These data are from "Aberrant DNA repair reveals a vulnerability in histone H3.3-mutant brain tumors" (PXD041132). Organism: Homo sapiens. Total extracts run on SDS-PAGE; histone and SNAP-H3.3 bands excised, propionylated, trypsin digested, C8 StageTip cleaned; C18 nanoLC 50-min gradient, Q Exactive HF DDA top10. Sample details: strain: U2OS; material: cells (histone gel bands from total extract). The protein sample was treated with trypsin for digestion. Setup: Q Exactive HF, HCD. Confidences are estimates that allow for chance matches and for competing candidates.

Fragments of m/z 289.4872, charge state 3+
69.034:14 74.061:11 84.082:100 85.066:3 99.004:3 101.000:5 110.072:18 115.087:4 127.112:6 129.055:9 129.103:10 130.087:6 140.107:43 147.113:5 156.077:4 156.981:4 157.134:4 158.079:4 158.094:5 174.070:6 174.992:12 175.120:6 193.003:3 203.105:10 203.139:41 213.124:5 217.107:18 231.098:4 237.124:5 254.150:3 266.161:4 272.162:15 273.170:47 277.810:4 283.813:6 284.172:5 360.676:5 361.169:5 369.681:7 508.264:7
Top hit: KTESHHK
How sure: good
Lower-ranked matches: none
Formula: C36H59N13O12 | Precursor error: -1.0 ppm | Measured neutral mass: 865.440 Da
Interpreted peaks: 147.11 y1, 74.06 y1(2+), 284.17 y2, 508.26 y4, 369.68 y6(2+), 360.68 b6(2+), 129.10 y1-H2O, 130.09 y1-NH3, 266.16 y2-H2O, 361.17 y6-NH3(2+), 213.12 b2-NH3, 283.81 parent-NH3(3+), 84.08 K-NH3 immonium, 110.07 H immonium